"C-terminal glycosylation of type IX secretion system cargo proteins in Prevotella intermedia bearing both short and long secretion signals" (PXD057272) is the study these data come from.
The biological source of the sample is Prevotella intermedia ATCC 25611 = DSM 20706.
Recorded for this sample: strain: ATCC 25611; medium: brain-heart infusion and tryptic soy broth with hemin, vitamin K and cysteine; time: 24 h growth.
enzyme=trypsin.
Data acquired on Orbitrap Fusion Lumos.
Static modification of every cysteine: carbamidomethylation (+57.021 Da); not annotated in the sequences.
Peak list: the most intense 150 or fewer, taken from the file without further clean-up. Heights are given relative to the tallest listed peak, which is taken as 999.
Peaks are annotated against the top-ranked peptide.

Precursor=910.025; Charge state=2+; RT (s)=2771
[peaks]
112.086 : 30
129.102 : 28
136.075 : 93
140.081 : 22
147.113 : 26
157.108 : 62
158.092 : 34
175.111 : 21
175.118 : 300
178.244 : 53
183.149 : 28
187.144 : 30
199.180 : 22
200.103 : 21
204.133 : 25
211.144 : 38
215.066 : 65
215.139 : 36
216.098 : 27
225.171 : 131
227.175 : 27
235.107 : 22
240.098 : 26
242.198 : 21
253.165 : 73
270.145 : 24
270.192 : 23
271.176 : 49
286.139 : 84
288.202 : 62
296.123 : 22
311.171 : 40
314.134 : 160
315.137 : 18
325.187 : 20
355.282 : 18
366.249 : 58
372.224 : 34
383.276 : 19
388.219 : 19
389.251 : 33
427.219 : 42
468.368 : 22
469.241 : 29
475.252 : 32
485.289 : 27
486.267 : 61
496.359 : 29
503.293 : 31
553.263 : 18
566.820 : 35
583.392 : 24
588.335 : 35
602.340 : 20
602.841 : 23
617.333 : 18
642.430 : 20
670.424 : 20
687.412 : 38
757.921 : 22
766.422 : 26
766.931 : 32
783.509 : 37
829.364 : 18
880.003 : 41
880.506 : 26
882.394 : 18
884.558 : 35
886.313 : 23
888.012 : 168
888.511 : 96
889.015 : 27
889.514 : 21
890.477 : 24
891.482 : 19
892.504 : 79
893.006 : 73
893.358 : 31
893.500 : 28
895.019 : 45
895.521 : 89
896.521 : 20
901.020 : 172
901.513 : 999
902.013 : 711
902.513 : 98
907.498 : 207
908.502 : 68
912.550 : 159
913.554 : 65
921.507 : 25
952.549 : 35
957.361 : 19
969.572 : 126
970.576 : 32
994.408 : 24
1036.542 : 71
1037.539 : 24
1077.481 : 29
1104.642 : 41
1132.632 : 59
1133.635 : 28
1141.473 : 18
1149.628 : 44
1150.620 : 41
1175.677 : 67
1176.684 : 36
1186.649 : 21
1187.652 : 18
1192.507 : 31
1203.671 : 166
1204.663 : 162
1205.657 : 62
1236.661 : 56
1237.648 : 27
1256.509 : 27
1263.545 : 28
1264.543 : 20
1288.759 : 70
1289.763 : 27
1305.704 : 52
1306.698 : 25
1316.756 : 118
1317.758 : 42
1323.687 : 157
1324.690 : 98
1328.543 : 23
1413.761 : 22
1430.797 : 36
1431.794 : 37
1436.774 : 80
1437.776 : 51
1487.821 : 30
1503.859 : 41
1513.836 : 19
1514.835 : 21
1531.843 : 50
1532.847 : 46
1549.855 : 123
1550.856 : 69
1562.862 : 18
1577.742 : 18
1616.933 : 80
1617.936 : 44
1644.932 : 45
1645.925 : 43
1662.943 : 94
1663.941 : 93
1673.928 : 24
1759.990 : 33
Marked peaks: 175.118 y1 +R, 288.202 y2 +I, 389.251 y3 +T, 503.293 y4 +N, 687.412 y6 +AI, 907.498 y8 +GY, 1036.542 y9 +E, 1149.628 y10 +L, 1236.661 y11 +S, 1323.687 y12 +S, 1436.774 y13 +L, 1549.855 y14 +L, 1662.943 y15 +I, 270.192 b2 +RI, 383.276 b3 +L, 496.359 b4 +L, 583.392 b5 +S, 670.424 b6 +S, 783.509 b7 +L, 912.550 b8 +E, 969.572 b9 +G, 485.289 b9++, 1132.632 b10 +Y, 566.820 b10++, 1203.671 b11 +A, 602.340 b11++, 1316.756 b12 +I, 1430.797 b13 +N, 1531.843 b14 +T, 766.422 b14++, 1644.932 b15 +I, 157.108 y1-H2O, 158.092 y1-NH3, 271.176 y2-NH3, 372.224 y3-NH3, 486.267 y4-NH3, 890.477 y8-NH3, 253.165 b2-NH3, 366.249 b3-NH3, 895.521 b8-NH3, 952.549 b9-NH3, 1186.649 b11-NH3, 1413.761 b13-NH3, 1513.836 b14-H2O, 242.198 a2, 355.282 a3, 468.368 a4, 642.430 a6, 884.558 a8, 1104.642 a10, 1175.677 a11, 1288.759 a12, 1503.859 a14, 1616.933 a15, 901.020 precursor-H2O++, 901.513 precursor-NH3++, 187.144 int(TI-CO), 199.180 int(IL-CO), 215.139 int(TI), 216.098 int(NT), 227.175 int(IL), 235.107 int(YA), 112.086 imm. R-NH3, 136.075 imm. Y, 602.841 b11++ iso1, 891.482 y8-NH3 iso1, 896.521 b8-NH3 iso1, 902.013 precursor-NH3++ iso1, 902.513 precursor-NH3++ iso2, 908.502 y8 iso1, 913.554 b8 iso1, 970.576 b9 iso1, 1037.539 y9 iso1, 1133.635 b10 iso1, 1176.684 a11 iso1, 1187.652 b11-NH3 iso1, 1289.763 a12 iso1, 1317.758 b12 iso1, 1324.690 y12 iso1, 1431.794 b13 iso1, 1437.776 y13 iso1, 1514.835 b14-H2O iso1, 1532.847 b14 iso1, 1550.856 y14 iso1, 1617.936 a15 iso1, 1645.925 b15 iso1, 1663.941 y15 iso1
Top candidate: RILLSSLEGYAINTIR
Certainty: 99%
Elemental formula: C81H139N23O24
Bond coverage: 15 of 15
Probably mixed in: AQGSGITPSVSFVLGAAEK [z=2] - 147.113 y1, 200.103 b2, 475.252 y5, 588.335 y6, 921.507 y9, 1204.663 y12, 1305.704 y13